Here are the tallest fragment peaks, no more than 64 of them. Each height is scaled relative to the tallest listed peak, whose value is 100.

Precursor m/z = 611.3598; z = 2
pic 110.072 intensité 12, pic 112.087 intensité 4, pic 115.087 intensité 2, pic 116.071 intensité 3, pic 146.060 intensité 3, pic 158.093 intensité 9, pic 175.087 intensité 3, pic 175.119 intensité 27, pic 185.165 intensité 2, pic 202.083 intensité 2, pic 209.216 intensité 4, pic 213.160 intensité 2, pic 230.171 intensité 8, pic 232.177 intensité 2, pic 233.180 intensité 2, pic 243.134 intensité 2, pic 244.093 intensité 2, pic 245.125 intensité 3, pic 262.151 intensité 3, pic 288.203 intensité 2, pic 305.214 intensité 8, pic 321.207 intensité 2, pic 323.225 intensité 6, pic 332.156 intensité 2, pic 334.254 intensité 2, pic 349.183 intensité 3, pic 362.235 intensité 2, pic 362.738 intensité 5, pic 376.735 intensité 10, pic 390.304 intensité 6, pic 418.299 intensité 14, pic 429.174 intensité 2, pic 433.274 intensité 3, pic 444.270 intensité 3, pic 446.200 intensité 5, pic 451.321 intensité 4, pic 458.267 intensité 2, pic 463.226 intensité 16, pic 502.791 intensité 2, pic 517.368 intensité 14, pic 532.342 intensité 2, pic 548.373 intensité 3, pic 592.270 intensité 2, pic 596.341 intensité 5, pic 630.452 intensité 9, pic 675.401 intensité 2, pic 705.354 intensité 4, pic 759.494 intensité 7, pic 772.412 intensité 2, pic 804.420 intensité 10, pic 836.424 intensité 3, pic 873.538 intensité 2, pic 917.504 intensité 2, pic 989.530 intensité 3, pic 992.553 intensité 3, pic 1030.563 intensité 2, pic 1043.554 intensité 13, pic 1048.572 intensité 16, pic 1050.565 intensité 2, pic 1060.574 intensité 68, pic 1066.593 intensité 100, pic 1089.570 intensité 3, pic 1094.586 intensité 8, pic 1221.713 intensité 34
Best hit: (tmtpro)-IVLENSSR
Confidence: 0.99
Modified residues: a TMTpro tag on the N-terminus
Molecular formula: C46[13C]7H93N13[15N]2O17
Precursor mass error: +0.1 ppm
Explained intensity: 35%
Cleavages seen: 7 of 7
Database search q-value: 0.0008
Residues the ladder does not order: none
Fragment matches: R-NH3 immonium (112.087), y1-NH3 (158.093), y1 (175.119), y2-NH3 (245.125), y2 (262.151), cleaved tag (305.214), y3-NH3 (332.156), y3 (349.183), a1 (390.304), b1 (418.299), y4-NH3 (446.200), y4 (463.226), b2 (517.368), y5 (592.270), b3 (630.452), y6 (705.354), b4 (759.494), y7 (804.420), b5 (873.538), p (1221.713)

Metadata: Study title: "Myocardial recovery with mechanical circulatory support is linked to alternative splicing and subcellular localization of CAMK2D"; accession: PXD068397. Sample organism: Homo sapiens. Heart tissue reduced/alkylated (TCEP, chloroacetamide), SP3 Lys-C/trypsin digestion, TiO2 then Fe-NTA phosphopeptide enrichment, TMTpro labelling, high-pH reversed-phase fractionation into 12 fractions, nanoLC C18 on Q Exactive HF-X, DDA top15 HCD. Digestion protease: trypsin. Instrument = Q Exactive HF-X. Charge deconvolution was applied to those fragments whose charge was readable.